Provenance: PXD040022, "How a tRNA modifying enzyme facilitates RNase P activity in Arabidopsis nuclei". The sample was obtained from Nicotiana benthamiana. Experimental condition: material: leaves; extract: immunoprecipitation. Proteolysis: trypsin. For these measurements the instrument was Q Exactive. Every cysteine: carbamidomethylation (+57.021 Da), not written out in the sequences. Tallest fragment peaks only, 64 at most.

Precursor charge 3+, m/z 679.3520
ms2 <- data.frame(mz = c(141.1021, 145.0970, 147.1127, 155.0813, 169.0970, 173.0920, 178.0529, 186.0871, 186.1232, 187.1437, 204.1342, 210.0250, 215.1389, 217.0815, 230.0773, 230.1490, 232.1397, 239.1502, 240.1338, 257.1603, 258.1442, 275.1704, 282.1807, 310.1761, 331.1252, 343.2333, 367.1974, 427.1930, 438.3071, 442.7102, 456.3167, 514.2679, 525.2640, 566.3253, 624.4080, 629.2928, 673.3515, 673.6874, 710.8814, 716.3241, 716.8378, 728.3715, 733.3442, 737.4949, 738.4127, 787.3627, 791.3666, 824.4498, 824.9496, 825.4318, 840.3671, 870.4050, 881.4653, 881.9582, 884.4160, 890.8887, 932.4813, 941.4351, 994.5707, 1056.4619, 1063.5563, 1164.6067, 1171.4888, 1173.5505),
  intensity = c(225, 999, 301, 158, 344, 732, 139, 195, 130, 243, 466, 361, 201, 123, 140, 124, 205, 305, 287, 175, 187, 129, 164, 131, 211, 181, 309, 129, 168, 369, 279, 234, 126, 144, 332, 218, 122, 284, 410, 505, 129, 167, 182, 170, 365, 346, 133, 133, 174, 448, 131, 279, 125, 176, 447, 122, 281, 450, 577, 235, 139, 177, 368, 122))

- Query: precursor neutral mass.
  The m/z less the proton mass (1.00728), all multiplied by 3, is 2035.034 Da.

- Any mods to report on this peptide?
  None to report.

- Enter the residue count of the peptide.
  A total of 19 residues.

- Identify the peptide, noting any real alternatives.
  * ITKLPALQDDGPASDFYGK (prob. 0.99)

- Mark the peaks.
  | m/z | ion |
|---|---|
| 147.11 | y1 +K |
| 204.13 | y2 +G |
| 367.20 | y3 +Y |
| 514.27 | y4 +F |
| 629.29 | y5 +D |
| 716.32 | y6 +S |
| 787.36 | y7 +A |
| 884.42 | y8 +P |
| 442.71 | y8^2+ |
| 941.44 | y9 +G |
| 1056.46 | y10 +D |
| 1171.49 | y11 +D |
| 215.14 | b2 +IT |
| 343.23 | b3 +K |
| 456.32 | b4 +L |
| 624.41 | b6 +PA |
| 737.49 | b7 +L |
| 186.12 | y2-H2O |
| 438.31 | b4-H2O |
| 187.14 | a2 |
| 673.35 | parent-H2O^3+ |
| 282.18 | internal-LPA |
| 525.26 | internal-PALQD |
| 673.69 | parent-H2O^3+ M+1 |

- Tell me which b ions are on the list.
  b2, b3, b4, b6 and b7.

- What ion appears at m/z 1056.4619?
  mz=1056.4619; ion=y10; description=the last 10 residues (DGPASDFYGK), charge 1+

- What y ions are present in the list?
  y1, y2, y3, y4, y5, y6, y7, y8, y9, y10 and y11.